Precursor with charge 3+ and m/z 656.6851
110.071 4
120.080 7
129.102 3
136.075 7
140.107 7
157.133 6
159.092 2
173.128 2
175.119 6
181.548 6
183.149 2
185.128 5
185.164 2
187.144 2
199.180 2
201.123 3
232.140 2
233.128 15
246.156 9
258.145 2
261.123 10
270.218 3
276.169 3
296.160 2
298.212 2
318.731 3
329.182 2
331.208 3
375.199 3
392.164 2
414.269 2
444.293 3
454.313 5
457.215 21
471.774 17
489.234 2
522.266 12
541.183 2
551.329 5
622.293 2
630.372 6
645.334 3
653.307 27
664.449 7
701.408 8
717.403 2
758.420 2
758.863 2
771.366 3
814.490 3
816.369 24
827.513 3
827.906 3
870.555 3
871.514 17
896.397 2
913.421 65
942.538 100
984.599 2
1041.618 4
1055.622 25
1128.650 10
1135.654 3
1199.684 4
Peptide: K[Propionyl]LRPLYDIPYMFEAR
Match confidence: 75%
Other possibilities: [Propionyl]-KLRPLYDIPYMFEAR (15%)
The site of the modification is ambiguous.
Protein: Staphylococcal nuclease domain-containing protein 1 (SND1, Q7KZF4)
Protein positions: 389-403
Observed mass: 1967.033 Da
Identified fragments under the best match: Imm-F 120.080 | Imm-Y 136.075 | a(1) 157.133 | y(1) 175.119 | PY-CO internal 233.128 | y(2) 246.156 | PY internal 261.123 | a(2) 270.218 | b(2) 298.212 | y(3) 375.199 | PYM internal 392.164 | b(3) 454.313 | y(7)++ 457.215 | b(7)++ 471.774 | PLYD internal 489.234 | y(4) 522.266 | y(5) 653.307 | b(5) 664.449 | y(6) 816.369 | b(6) 827.513 | y(7)-NH3 896.397 | y(7) 913.421 | b(7) 942.538 | b(8) 1055.622 | b(9)-NH3 1135.654

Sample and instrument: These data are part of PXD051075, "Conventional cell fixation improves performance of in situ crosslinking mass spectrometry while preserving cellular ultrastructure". Species in the dataset: Escherichia coli and Homo sapiens. The sample: strain: A549; material: cells; treatment: 4% formaldehyde fixation; dose: 1 mM labeling reagent; time: 30 min labeling; medium: Ham's F-12K with 10% FBS. Proteolytic enzyme: trypsin. Instrument: Orbitrap Eclipse, HCD.